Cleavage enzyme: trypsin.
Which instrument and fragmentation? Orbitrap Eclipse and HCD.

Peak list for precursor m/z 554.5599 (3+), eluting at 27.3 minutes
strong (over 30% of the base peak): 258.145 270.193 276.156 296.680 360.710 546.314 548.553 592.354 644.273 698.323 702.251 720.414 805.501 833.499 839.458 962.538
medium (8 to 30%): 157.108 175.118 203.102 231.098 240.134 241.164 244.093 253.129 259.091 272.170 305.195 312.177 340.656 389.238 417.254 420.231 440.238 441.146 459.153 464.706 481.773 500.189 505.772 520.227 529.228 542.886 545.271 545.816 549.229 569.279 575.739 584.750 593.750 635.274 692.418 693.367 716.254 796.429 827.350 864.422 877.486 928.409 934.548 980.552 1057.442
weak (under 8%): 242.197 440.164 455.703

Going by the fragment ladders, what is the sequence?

The precursor ion (m/z 554.5599, charge 3+) has a neutral mass of 1660.658 Da.

The y-ion series, read from the C-terminus, with a start of 19.018 (water plus a proton):
y1 175.118: +156.100 = R
y2 312.177: +137.059 = H
y3 440.238: +128.061 = Q
y4 569.279: +129.041 = E
y5 698.323: +129.044 = E
y6 827.350: +129.027 = E
y7 928.409: +101.059 = T
y8 1057.442: +129.033 = E
From the last y ion to the intact peptide (MH+): 604.22 = a stretch that the mass alone does not identify

Sequence with mass gaps: <gap 604.22>ETEEEQHR.

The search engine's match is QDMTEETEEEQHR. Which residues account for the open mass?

604.22: QDMTE, 604.216 by calculation
Calculated mass 1660.663 Da; observed 1660.658 Da.

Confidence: near certain
Fragment matches:
- y1, 175.118
- y2, 312.177
- y3, 440.238
- y4, 569.279
- y5, 698.323
- y6, 827.350
- y7, 928.409
- y7^2, 464.706
- y8, 1057.442
- y8^2, 529.228
- y9^2, 593.750
- y10^2, 644.273
- b2, 244.093
- y1-H2O, 157.108
- y5-H2O^2, 340.656
- y7-H2O^2, 455.703
- y8-H2O^2, 520.227
- y9-H2O^2, 584.750
- y10-H2O^2, 635.274
- b4-NH3, 459.153
- b6-H2O, 716.254
- precursor-H2O^3, 548.553
Likely interfering peptide: RLPPQQIEK/2 at m/z 554.83, with b2 270.193, y2 276.156, y3 389.238, b5 592.354, b6 720.414, b7 833.499, y7 839.458, b8 962.538